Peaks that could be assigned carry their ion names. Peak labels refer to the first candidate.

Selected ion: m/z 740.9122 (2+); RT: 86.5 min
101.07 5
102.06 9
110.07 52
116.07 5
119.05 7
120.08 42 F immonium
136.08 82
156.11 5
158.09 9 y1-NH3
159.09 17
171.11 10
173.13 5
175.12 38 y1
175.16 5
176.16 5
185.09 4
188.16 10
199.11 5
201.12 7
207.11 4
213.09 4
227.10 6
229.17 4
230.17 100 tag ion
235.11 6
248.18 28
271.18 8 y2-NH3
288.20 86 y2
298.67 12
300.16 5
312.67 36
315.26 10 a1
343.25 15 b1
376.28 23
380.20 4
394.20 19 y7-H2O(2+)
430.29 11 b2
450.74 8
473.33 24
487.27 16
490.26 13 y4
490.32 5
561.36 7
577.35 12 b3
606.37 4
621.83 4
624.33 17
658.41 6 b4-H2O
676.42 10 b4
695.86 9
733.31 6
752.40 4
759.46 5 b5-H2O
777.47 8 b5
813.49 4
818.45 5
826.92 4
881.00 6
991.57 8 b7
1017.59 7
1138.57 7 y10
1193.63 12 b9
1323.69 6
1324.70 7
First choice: [TMT6plex]-LSFVTVDSN[Deamidated]LR
Confidence: confident
Share of listed intensity explained: 45%; Backbone bonds with an ion: 8 of 10; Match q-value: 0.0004; Precursor neutral mass: 1479.810 Da; Residues the ladder does not order: V6-D7, S8-N9

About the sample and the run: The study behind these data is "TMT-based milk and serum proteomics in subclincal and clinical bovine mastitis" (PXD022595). Species of origin: Bos taurus. The sample: material: serum. Proteolytic enzyme: trypsin. Spectra were acquired on Q Exactive.